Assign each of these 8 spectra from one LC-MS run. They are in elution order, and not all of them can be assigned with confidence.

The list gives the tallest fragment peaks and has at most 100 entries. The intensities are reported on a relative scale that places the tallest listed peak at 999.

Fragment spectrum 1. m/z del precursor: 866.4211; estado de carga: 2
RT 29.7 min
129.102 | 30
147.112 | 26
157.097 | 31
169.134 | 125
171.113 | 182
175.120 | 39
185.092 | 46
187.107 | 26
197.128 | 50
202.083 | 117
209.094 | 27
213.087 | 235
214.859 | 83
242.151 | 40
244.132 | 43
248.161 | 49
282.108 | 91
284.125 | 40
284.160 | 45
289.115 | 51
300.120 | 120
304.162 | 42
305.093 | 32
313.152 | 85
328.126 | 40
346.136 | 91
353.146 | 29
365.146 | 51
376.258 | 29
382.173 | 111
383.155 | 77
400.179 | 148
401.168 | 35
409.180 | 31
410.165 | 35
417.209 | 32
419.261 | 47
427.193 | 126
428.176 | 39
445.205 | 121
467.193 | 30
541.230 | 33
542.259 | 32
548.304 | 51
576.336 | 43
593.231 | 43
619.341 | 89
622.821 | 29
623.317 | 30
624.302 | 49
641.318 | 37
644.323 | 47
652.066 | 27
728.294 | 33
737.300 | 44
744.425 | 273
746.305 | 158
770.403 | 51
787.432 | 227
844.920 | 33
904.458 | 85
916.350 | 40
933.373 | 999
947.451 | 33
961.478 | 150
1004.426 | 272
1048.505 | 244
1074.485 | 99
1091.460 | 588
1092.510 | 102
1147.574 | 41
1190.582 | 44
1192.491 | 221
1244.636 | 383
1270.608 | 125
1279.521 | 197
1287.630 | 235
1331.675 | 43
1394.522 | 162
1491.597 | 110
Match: VGSNSPVSGC(+57.02)PAAEK(+43.01)TK
How sure: highly likely
Close rivals: -
Molecular formula: C70H118N22O27S
Explained intensity: 23%
Cleavages seen: 12 of 16
Species: Dreissena polymorpha
Peak identities: y12+ at 1287.630, y7+ at 787.432, b5-H2O+ at 427.193, y12-NH3+ at 1270.608, b5+ at 445.205, y10-NH3+ at 1074.485, internal GSNS at 346.136, y5+ at 619.341, internal SNS at 289.115, y4+ at 548.304, y7-NH3+ at 770.403, y2+ at 248.161, b7-NH3+ at 624.302, y12++ at 644.323, y3+ at 419.261, internal SPV at 284.160, y11+ at 1190.582, b3+ at 244.132, b5-NH3+ at 428.176, b7+ at 641.318, y8+ at 947.451, b6+ at 542.259, internal SGC(+57.02) at 305.093, a5+ at 417.209, b2+ at 157.097, b7-H2O+ at 623.317, a2+ at 129.102, y1+ at 147.112

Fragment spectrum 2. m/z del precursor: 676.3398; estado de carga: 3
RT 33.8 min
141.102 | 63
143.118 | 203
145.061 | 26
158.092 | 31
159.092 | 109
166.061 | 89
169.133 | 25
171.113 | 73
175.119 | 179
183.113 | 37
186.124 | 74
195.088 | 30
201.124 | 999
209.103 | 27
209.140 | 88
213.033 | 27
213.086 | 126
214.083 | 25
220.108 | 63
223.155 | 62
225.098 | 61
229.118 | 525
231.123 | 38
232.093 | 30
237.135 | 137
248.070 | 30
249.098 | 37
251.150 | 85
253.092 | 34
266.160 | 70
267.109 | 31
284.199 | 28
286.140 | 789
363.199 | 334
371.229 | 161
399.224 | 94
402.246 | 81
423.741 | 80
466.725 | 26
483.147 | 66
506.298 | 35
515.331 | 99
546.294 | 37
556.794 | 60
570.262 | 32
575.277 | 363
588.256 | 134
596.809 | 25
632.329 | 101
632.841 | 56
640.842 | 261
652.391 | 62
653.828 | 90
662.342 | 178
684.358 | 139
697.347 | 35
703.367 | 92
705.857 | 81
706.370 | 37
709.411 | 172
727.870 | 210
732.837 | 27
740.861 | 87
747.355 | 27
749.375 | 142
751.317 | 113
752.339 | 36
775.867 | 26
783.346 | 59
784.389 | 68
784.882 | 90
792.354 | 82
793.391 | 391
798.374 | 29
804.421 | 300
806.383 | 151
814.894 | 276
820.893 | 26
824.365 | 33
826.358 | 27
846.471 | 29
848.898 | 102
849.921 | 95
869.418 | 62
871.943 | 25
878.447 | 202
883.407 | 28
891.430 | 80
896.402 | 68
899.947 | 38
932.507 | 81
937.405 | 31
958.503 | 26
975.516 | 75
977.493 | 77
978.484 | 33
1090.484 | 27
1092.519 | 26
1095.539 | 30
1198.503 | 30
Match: DLGIMSSPNHK(+43.01)TKPDSTR
How sure: highly likely
Close rivals: -
Molecular formula: C83H139N27O30S
Explained intensity: 53%
Cleavages seen: 13 of 17
Species: Dreissena polymorpha
Peak identities: a2+ at 201.124, b3+ at 286.140, b2+ at 229.118, y5+ at 575.277, y3+ at 363.199, y7+ at 804.421, y14++ at 814.894, internal LG-CO at 143.118, y1+ at 175.119, y11++ at 662.342, a4+ at 371.229, y14-NH3++ at 806.383, y13++ at 749.375, internal PD at 213.086, b4+ at 399.224, y6+ at 703.367, y11-NH3++ at 653.828, y13-NH3++ at 740.861, y12++ at 705.857, y16-NH3++ at 891.430, y8+ at 975.516, internal LG at 171.113, y9++ at 556.794, y16++ at 899.947, y12-NH3++ at 697.347, y1-NH3+ at 158.092, internal LGI at 284.199, y8-NH3+ at 958.503

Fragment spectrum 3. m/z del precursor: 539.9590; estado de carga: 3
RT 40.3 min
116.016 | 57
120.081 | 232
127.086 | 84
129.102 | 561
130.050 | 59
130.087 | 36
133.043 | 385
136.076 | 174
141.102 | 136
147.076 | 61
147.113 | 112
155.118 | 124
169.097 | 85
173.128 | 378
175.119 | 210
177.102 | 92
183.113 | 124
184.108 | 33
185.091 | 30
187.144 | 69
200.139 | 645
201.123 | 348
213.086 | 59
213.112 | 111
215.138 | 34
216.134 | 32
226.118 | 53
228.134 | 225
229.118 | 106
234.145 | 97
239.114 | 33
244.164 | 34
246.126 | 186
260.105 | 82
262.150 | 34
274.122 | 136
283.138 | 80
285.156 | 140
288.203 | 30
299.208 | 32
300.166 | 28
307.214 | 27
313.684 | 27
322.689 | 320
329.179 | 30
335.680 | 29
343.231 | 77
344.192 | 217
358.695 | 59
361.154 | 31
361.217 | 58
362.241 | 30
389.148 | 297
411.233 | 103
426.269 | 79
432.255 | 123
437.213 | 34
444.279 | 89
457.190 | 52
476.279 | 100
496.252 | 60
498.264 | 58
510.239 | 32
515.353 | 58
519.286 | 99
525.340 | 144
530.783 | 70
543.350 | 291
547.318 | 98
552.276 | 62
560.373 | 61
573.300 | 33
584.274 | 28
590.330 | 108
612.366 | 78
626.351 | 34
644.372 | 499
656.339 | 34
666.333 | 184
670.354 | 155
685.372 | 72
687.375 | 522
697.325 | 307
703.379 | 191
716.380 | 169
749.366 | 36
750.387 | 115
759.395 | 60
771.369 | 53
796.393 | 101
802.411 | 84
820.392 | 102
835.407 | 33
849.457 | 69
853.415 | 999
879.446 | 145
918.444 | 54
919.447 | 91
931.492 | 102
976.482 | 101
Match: KTITVC(+57.02)LDPANK(+43.01)SK
How sure: highly likely
Close rivals: -
Molecular formula: C68H120N20O23S
Explained intensity: 28%
Cleavages seen: 10 of 13
Species: Dreissena polymorpha
Peak identities: y1-H2O+ at 129.102, y6+ at 687.375, immonium C(cam) at 133.043, b5+ at 543.350, y6++ at 344.192, b6+ at 703.379, y6-NH3+ at 670.354, b5-H2O+ at 525.340, y1+ at 147.113, y5+ at 590.330, b8+ at 931.492, y4+ at 519.286, y2+ at 234.145, b4+ at 444.279, y7+ at 802.411, b4-H2O+ at 426.269, b3+ at 343.231, b6-H2O+ at 685.372, a5+ at 515.353, y1-NH3+ at 130.087, y5-NH3+ at 573.300, y2-H2O+ at 216.134, y6-NH3++ at 335.680

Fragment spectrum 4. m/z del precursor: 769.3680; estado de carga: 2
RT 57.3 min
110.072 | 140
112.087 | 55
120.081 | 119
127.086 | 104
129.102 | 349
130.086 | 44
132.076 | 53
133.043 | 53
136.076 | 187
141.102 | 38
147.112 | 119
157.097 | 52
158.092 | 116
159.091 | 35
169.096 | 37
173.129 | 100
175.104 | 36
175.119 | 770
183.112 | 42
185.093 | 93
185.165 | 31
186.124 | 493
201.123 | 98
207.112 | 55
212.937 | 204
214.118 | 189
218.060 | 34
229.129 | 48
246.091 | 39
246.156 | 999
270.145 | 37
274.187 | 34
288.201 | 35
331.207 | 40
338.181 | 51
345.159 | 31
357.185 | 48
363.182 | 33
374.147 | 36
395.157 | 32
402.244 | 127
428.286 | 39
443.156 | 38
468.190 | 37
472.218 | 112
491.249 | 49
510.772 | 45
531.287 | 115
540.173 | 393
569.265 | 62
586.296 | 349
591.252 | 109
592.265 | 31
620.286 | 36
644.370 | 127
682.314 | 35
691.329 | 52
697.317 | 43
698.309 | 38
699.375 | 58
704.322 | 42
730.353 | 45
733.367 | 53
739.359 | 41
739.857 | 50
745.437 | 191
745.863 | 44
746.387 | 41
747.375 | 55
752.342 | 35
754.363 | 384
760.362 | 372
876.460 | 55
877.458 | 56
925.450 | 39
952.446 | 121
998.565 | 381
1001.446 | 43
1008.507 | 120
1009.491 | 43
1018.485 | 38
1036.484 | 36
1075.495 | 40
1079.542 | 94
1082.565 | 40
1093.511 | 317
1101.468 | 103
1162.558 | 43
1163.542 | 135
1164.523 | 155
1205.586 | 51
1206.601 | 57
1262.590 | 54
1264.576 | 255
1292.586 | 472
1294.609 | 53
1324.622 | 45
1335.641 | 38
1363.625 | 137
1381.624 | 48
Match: SPMSDSVLLPNEAR and a sodium ion in place of a proton (+21.982 Da), position not fixed by the fragments
How sure: highly likely
Close rivals: -
Species: Dreissena polymorpha
Peak identities: y2+ at 246.156, y1+ at 175.119, b12+ at 1292.586, b5+ at 540.173, y9+ at 998.565, prec-H2O++ at 760.362, y5+ at 586.296, b13+ at 1363.625, b11+ at 1163.542, b9+ at 952.446, y1-NH3+ at 158.092, y4-NH3+ at 472.218, b2+ at 185.093, y5-NH3+ at 569.265, y6+ at 699.375, immonium R-NH3 at 112.087, a2+ at 157.097, y11-NH3+ at 1205.586, y3-H2O+ at 357.185, y2-NH3+ at 229.129, y12-H2O+ at 1335.641

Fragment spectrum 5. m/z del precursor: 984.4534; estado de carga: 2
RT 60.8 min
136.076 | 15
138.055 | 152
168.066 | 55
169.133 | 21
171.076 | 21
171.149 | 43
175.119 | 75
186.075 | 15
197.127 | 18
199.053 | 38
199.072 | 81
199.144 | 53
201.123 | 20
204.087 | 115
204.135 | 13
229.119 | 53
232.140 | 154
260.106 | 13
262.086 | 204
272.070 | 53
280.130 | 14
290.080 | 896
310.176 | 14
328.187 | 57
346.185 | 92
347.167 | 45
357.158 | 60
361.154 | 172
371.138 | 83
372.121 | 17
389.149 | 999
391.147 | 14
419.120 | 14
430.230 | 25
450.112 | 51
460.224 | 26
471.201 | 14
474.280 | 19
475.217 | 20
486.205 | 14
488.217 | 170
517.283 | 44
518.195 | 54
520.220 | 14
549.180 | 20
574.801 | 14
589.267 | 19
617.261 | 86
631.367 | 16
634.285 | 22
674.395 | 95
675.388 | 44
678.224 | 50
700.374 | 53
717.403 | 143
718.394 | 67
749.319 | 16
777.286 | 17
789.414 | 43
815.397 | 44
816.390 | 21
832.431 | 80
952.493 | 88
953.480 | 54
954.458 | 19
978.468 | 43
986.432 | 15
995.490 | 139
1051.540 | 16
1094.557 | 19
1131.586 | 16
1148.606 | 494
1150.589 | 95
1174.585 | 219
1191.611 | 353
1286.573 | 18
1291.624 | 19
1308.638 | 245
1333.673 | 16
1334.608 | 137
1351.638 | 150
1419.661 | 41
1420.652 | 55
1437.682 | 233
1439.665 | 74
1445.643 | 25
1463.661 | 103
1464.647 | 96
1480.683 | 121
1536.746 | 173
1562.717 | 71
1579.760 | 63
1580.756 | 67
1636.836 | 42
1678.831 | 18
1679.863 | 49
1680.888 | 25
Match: C(+57.02)EVVEC(+57.02)PVYDSLK(+43.01)NGR
How sure: highly likely
Close rivals: -
Molecular formula: C81H130N24O29S2
Explained intensity: 63%
Cleavages seen: 13 of 15
Species: Dreissena polymorpha
Peak identities: b3+ at 389.149, b2+ at 290.080, y10+ at 1191.611, y10-NH3+ at 1174.585, a2+ at 262.086, a3+ at 361.154, b4+ at 488.217, y2+ at 232.140, y11+ at 1351.638, y6+ at 717.403, y8+ at 995.490, y11-NH3+ at 1334.608, y12+ at 1480.683, y12-NH3+ at 1463.661, y3+ at 346.185, b5+ at 617.261, b3-H2O+ at 371.138, y7+ at 832.431, y1+ at 175.119, y13-NH3+ at 1562.717, y13+ M+1 at 1580.756, y13+ at 1579.760, internal C(+57.02)PV at 357.158, internal EVV at 328.187, internal VV at 199.144, b2-H2O+ at 272.070, y6-NH3+ at 700.374, internal EV at 229.119, y4+ at 517.283, y7-NH3+ at 815.397, internal VV-CO at 171.149, y8-NH3+ at 978.468, a4+ at 460.224, internal PV-CO at 169.133, internal PVYD at 475.217, internal SL at 201.123, y9+ at 1094.557, a5+ at 589.267, y14+ at 1678.831, internal PV at 197.127, b6+ at 777.286, immonium Y at 136.076, internal C(+57.02)PVY at 520.220, internal VEC(+57.02)P at 486.205, internal EVV-H2O at 310.176

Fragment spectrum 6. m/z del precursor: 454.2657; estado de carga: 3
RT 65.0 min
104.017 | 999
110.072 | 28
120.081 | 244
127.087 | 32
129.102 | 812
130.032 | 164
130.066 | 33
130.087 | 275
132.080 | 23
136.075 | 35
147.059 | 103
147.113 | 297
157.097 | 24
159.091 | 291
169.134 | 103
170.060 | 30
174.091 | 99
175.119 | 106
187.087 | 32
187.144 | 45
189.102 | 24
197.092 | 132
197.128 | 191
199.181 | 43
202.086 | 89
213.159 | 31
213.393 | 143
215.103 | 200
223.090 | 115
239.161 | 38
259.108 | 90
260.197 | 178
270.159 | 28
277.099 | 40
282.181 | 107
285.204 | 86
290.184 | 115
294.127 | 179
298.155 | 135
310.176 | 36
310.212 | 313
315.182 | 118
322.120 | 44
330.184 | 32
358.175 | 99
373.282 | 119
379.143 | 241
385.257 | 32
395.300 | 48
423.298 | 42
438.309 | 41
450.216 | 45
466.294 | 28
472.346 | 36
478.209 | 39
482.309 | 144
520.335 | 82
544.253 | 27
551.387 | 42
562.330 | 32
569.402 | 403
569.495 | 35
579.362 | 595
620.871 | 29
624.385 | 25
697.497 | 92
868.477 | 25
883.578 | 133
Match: C(+71.04)FGVWKPVLLK
How sure: more likely than not
Close rivals: -
Peak identities: y1-H2O+ at 129.102, y5+ at 569.402, internal PVL at 310.212, y1+ at 147.113, immonium W at 159.091, y1-NH3+ at 130.087, immonium F at 120.081, b3+ at 379.143, a2+ at 294.127, y2+ at 260.197, y7+ at 883.578, y3+ at 373.282, a1+ at 147.059, y6+ at 697.497, y5++ at 285.204, y9++ at 520.335, a4+ at 450.216, y3++ at 187.144, b2+ at 322.120, internal PVLL at 423.298, internal KPVL at 438.309, b4+ at 478.209, y4+ at 472.346

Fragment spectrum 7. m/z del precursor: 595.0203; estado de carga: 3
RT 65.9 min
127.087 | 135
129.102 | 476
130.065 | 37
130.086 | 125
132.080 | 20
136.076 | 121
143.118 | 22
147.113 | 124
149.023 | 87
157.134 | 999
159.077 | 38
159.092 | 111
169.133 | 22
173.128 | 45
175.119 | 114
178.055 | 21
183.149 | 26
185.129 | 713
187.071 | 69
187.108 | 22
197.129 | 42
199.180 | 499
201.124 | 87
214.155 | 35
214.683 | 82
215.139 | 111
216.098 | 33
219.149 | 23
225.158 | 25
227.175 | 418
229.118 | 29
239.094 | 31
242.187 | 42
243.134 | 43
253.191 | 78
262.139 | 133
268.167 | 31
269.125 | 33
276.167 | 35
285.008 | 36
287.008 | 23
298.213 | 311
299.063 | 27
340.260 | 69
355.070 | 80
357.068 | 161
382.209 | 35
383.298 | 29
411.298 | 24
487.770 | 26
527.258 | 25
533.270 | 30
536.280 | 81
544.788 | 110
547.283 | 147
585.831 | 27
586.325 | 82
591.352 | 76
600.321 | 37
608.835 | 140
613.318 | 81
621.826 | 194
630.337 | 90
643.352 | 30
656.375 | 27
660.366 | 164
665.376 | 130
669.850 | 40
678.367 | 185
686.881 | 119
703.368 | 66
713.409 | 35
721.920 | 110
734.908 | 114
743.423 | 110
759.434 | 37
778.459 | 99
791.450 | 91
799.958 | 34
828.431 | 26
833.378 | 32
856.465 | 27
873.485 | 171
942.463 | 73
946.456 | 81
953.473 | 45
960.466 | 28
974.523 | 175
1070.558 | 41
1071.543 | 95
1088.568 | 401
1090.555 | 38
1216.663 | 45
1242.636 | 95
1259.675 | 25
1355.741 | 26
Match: ALLLLK(+43.01)NTNVLREDK
How sure: highly likely
Close rivals: -
Molecular formula: C78H139N23O24
Explained intensity: 65%
Cleavages seen: 12 of 14
Peak identities: a2+ at 157.134, b2+ at 185.129, internal LL-CO at 199.180, y1-H2O+ at 129.102, internal LL at 227.175, y9+ at 1088.568, b3+ at 298.213, y10-NH3++ at 621.826, y11-NH3++ at 678.367, y8+ at 974.523, y7+ at 873.485, y5+ at 660.366, y4+ at 547.283, y2+ at 262.139, y1-NH3+ at 130.086, y1+ at 147.113, y11++ at 686.881, y12-NH3++ at 734.908, y9++ at 544.788, y12++ at 743.423, y9-NH3+ at 1071.543, y10-NH3+ at 1242.636, y13-NH3++ at 791.450, y10++ at 630.337, y9-NH3++ at 536.280, internal LLL at 340.260, y9-H2O+ at 1070.558, y6+ at 759.434, y13++ at 799.958, internal NT at 216.098, a4+ at 383.298, y8++ at 487.770, y10+ at 1259.675, b4+ at 411.298

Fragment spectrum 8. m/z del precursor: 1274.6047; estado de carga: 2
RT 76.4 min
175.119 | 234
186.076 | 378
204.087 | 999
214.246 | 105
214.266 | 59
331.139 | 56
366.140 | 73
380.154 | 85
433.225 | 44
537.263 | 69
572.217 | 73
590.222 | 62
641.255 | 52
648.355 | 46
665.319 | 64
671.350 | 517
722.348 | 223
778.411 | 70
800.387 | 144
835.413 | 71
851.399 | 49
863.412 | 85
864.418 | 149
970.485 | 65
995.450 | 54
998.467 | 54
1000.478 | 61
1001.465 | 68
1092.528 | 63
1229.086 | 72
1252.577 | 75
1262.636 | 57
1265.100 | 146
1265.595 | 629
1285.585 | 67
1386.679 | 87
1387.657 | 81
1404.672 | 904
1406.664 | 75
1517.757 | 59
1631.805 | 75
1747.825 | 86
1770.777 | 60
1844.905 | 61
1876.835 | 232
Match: RAIQSDEGLYEC(+57.02)FAENTLGFAR picked at isotope +1
How sure: highly likely
Close rivals: -
Molecular formula: C110H167N31O37S
Explained intensity: 33%
Cleavages seen: 6 of 21
Species: Dreissena polymorpha
Peak identities: prec-NH3++ at 1265.595, b6+ at 671.350, y1+ at 175.119, y16+ at 1876.835, prec-H2O++ at 1265.100, b7+ at 800.387, y15+ at 1747.825, y7+ at 778.411, y11+ at 1285.585, b9+ at 970.485, y4-NH3+ at 433.225

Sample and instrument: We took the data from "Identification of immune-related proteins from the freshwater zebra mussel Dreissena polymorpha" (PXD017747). Origin (species): Dreissena polymorpha. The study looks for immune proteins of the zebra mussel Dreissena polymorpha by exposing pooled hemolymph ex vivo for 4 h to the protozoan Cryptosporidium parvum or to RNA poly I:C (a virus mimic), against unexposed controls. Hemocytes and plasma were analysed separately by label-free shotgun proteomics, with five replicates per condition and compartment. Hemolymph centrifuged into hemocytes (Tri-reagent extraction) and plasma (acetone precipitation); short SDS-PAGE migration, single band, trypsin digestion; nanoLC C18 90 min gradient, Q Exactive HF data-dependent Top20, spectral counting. The peptides result from digestion with trypsin. The instrument was Q Exactive HF.